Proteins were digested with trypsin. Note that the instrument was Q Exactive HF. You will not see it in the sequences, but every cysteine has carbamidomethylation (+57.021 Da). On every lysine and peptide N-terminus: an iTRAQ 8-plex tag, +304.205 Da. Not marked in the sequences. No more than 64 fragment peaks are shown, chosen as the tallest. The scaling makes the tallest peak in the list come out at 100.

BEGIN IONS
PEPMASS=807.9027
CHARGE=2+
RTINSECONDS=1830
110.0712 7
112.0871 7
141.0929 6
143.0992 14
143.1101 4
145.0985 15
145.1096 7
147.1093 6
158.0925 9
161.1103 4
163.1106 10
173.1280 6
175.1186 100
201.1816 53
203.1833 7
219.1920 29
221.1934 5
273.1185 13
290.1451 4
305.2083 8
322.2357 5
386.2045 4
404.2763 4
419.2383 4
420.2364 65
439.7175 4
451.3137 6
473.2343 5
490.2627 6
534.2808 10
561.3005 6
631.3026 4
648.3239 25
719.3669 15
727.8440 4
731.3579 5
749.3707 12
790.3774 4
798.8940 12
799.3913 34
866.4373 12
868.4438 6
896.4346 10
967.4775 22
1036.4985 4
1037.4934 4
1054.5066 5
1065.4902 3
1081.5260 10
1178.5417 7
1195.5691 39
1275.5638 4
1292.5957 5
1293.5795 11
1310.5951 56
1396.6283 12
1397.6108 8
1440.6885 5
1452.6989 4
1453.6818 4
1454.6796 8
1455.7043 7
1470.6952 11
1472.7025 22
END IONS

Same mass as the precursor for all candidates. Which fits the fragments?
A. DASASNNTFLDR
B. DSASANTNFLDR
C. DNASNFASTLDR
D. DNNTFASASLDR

Answer: D (DNNTFASASLDR). The b and y ions that match come to 7 for A, 7 for B, 7 for C and 16 for D.

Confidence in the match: almost certain, 99%
Peak labels: 112.0871 -> Imm-R-NH3, 158.0925 -> y1-NH3, 175.1186 -> y1, 273.1185 -> y2-NH3, 290.1451 -> y2, 386.2045 -> y3-NH3, 420.2364 -> b1, 473.2343 -> y4-NH3, 490.2627 -> y4, 534.2808 -> b2, 561.3005 -> y5, 631.3026 -> b3-NH3, 648.3239 -> b3, 719.3669 -> y7, 731.3579 -> b4-H2O, 749.3707 -> b4, 798.8940 -> precursor-H2O²⁺, 799.3913 -> precursor-NH3²⁺, 866.4373 -> y8, 868.4438 -> a5, 896.4346 -> b5, 967.4775 -> b6, 1036.4985 -> b7-H2O, 1037.4934 -> b7-H2O iso1, 1054.5066 -> b7, 1081.5260 -> y10, 1178.5417 -> y11-NH3, 1195.5691 -> y11, 1440.6885 -> b11